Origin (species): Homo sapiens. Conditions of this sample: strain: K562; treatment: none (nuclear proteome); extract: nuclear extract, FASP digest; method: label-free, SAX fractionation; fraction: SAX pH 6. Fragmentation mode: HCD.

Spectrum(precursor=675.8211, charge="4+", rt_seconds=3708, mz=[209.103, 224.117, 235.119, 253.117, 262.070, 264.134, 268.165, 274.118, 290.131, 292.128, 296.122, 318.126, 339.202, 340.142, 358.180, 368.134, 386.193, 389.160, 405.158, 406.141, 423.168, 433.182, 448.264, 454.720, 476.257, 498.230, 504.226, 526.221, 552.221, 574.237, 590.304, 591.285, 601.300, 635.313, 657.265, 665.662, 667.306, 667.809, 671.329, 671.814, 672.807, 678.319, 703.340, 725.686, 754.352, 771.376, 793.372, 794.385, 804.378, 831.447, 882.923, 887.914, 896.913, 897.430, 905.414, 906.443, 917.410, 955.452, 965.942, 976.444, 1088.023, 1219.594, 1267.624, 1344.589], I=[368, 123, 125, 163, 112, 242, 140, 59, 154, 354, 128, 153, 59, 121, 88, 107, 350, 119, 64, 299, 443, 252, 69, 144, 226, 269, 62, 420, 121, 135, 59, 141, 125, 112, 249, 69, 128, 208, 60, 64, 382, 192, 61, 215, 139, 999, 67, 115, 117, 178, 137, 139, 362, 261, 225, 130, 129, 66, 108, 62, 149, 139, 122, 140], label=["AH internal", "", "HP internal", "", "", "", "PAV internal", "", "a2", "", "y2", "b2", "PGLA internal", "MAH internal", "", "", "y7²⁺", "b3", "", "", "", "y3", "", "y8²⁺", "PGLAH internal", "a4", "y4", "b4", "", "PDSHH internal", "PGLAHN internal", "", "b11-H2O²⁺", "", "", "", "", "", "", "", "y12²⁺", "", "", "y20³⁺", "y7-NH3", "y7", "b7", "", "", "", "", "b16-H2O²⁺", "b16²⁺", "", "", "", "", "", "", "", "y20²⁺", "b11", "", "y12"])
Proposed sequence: WMAHPAVLNAQHPDSHHPGLAHNY
Certainty: 0.90
Mods: none | Chemical formula: C121H170N38O32S | Mass error: -0.4 ppm | Bonds covered: 11 of 23 | Source protein: Endothelial transcription factor GATA-2 (GATA2, P23769) | Position in protein: 10-33 | Measured neutral mass: 2699.255 Da | Order taken from the database: W1-M2, P5-V7, L8-Q11, P13-H16, P18-L20, N23-Y24